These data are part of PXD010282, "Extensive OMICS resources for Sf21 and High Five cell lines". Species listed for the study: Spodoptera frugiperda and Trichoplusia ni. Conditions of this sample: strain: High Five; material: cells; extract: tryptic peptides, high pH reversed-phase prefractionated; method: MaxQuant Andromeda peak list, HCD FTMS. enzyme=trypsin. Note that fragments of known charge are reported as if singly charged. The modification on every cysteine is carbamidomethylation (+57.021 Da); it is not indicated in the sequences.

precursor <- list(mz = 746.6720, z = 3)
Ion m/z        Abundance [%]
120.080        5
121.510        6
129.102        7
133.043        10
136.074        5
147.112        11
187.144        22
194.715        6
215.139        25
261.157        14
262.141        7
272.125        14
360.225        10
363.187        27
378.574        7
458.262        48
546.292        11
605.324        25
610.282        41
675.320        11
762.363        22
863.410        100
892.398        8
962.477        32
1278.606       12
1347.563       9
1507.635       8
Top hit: ELGDNVVACTGCVTSEADVNK (confidence 90%)
Chemical formula: C89H148N26O37S2; Precursor mass error: +0.1 ppm; Matched intensity: 58%; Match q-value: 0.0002
Marked peaks: 147.11 = y1 +K, 261.16 = y2 +N, 360.23 = y3 +V, 546.29 = y5 +AD, 675.32 = y6 +E, 762.36 = y7 +S, 863.41 = y8 +T, 962.48 = y9 +V, 129.10 = y1-H2O, 610.28 = b6-H2O, 215.14 = a2, 133.04 = imm C(cam)